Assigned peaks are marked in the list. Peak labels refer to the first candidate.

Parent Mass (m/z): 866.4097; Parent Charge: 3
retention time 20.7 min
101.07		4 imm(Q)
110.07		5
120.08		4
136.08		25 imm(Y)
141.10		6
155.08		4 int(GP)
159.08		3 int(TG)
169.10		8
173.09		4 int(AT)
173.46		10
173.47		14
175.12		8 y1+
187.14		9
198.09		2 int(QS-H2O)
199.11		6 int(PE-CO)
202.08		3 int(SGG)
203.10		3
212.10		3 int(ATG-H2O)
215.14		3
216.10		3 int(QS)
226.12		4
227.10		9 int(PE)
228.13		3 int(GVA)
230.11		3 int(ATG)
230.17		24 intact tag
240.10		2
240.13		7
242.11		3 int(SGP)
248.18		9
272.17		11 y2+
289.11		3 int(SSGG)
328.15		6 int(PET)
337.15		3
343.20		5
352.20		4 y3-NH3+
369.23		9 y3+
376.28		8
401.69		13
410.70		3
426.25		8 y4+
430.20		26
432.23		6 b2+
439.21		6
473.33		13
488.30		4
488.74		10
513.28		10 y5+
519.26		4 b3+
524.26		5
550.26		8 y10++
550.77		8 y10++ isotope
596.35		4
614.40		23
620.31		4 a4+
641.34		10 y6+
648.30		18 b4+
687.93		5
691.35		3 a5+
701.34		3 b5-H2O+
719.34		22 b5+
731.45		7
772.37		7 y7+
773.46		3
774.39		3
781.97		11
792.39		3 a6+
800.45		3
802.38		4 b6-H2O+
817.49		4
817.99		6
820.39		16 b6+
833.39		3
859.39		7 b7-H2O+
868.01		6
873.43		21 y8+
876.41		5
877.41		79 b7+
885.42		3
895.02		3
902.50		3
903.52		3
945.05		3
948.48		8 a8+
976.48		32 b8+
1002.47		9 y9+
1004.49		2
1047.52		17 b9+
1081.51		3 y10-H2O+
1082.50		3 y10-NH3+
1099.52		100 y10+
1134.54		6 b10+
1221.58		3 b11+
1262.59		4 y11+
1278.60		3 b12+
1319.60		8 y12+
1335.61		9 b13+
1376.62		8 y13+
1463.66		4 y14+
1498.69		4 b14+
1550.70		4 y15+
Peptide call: (+229.16)-SDSEATGVASSGGYPETMQSGPPR [99%]
Chemical formula: C104[13C]4H170N29[15N]O42S | Share of listed intensity explained: 68% | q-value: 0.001 | From protein: von willebrand factor (VWF) type A domain-containing protein (CTHT_0026150, G0S6B4) | Location: 281-304 | Taxon: Chaetomium thermophilum | Neutral mass: 2596.207 Da | Order not shown by the fragments: S1-D2

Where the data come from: organism=Thermochaetoides thermophila. Experimental condition: strain: CGMCC 3.17990; material: mycelium; medium: CCM medium; time: 3 days growth; temperature: 30, 50 and 55 °C mixed in one TMT set; fraction: 2. Digest: trypsin. Peptides were fragmented with HCD and the spectra were recorded on Q Exactive Plus.